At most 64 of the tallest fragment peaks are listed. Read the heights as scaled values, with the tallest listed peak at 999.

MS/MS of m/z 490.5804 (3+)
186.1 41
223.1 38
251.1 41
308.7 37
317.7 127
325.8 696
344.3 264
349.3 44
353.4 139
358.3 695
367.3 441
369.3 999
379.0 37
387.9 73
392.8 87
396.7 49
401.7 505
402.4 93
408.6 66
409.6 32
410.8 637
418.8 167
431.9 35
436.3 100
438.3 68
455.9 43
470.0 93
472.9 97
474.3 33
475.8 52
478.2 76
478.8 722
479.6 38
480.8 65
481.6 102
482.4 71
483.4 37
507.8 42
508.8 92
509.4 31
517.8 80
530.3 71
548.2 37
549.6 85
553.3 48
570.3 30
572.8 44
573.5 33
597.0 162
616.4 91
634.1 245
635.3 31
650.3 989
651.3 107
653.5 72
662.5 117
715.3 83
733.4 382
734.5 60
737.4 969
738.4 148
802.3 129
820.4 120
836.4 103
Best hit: GKSYPTVSPDYQK, secure, 99%
PTMs: none | Calculated mass: 1468.7198 Da | Error: -0.3 ppm | Explained intensity: 68% | From protein: L-ascorbate peroxidase, cytosolic (APX1, P48534) | Protein positions: 2-14 | Species: Pisum sativum | Neutral mass: 1468.719 Da | Order not shown by the fragments: G1-K2, S3-Y4, P5-T6, Y11-Q12
Ions assigned: 186.1: b2 | 317.7: b6 2+ | 325.8: y5 2+ | 358.3: b7-H2O 2+ | 367.3: b7 2+ | 369.3: y6 2+ | 401.7: b8-H2O 2+ | 410.8: b8 2+ | 418.8: y7 2+ | 436.3: b4 | 438.3: y3 | 517.8: y9 2+ | 553.3: y4 | 650.3: y5 | 651.3: y5 M+1 | 662.5: b12 2+ | 715.3: b7-H2O | 733.4: b7 | 734.5: b7 M+1 | 737.4: y6 | 738.4: y6 M+1 | 820.4: b8 | 836.4: y7

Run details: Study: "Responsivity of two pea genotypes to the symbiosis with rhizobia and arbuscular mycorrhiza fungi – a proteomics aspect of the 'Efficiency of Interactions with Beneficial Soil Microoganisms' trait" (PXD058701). Source species: Lathyrus oleraceus. Sample conditions: strain: k-3358 (low responsive); material: root; treatment: non-inoculated control; time: 4 weeks growth; medium: non-sterile soil. The digest was prepared with trypsin. Spectra were acquired by CID fragmentation; the instrument was LTQ Orbitrap. Fragment m/z values are accurate only to about 0.5.